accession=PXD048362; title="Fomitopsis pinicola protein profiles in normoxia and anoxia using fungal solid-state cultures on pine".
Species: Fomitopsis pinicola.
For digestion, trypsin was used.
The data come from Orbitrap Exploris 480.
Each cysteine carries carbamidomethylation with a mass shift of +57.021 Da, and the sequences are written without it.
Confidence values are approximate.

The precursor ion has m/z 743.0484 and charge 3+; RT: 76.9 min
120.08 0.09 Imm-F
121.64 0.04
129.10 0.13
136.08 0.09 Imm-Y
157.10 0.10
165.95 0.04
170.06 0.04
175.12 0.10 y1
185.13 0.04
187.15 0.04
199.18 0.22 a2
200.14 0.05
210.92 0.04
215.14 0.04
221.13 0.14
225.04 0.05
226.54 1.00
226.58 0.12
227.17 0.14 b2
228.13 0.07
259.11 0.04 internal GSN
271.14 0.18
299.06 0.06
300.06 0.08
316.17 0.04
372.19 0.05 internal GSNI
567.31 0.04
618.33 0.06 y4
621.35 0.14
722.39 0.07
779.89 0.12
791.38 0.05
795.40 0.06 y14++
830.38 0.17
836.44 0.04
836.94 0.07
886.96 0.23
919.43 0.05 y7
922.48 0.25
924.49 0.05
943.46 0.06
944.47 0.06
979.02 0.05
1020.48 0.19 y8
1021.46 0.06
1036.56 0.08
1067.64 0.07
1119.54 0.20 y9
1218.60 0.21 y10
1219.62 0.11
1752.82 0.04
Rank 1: ILTFYGSNIVVTEGDEWKR, probability 90%
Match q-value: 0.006 | Neutral mass: 2226.123 Da | Stretches of unproven order: T3-Y5, G6-I9, E13-D15, E16-K18